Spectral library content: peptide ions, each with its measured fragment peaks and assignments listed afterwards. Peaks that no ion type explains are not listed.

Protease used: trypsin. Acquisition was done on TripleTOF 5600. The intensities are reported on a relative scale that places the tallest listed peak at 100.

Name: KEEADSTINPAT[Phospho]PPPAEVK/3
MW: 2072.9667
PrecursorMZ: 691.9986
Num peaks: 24
240.132 3 b2-H2O
246.185 7 y2
369.213 12 y7++
410.735 5 y8-H3PO4++
446.246 3 y9-H3PO4++
543.314 11 y5
543.771 20 y10++
555.238 3 b5-H2O
622.360 4 y6-H2O
640.369 40 y6
660.274 4 b6
737.423 100 y7
743.325 17 b7-H2O
761.335 20 b7
820.460 13 y8-H3PO4
856.410 5 b8-H2O
857.388 4 b8-NH3
874.416 41 b8
918.434 8 y8
971.449 7 b9-NH3
988.456 76 b9
1156.545 3 b11
1200.579 10 y11
1239.587 5 b12-H3PO4
Estimated confidence: very strong, 99%

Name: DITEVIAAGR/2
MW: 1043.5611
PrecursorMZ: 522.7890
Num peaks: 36
112.087 4 imm. R-NH3
157.135 2 internal IA-CO
158.093 13 y1-NH3
175.119 10 y1
185.128 4 internal IA
185.166 3 internal VI-CO
200.102 3 internal AAG
201.123 89 a2
203.104 19 internal TE-CO
213.089 8 internal TE-H2O
213.159 6 internal VI
215.113 11 y2-NH3
229.118 30 b2
231.098 52 internal TE
232.139 11 y2
284.196 5 internal VIA
286.153 11 y3-NH3
303.180 15 y3
312.157 29 b3-H2O
330.167 29 b3
357.190 8 y4-NH3
374.215 51 y4
408.734 3 y8++
441.196 18 b4-H2O
459.212 14 b4
470.271 5 y5-NH3
487.296 100 y5
513.785 4 precursor-H2O++
514.271 3 precursor-NH3++
540.273 8 b5-H2O
558.270 10 b5
586.364 83 y6
671.354 2 b6
697.406 3 y7-H2O
715.412 39 y7
816.460 94 y8
Estimated confidence: very strong, 99%

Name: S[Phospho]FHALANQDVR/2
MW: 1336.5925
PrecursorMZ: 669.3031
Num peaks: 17
158.091 3 y1-NH3
175.120 15 y1
257.157 9 y2-NH3
274.188 100 y2
354.158 75 b3-H3PO4
372.183 7 y3-NH3
425.191 40 b4-H3PO4
452.129 9 b3
538.275 10 b5-H3PO4
609.304 11 b6-H3PO4
620.306 8 precursor-H3PO4++
631.317 16 y5
702.351 37 y6
815.437 28 y7
886.481 39 y8
966.454 11 b9-H3PO4
1064.427 3 b9
Estimated confidence: very strong, 99%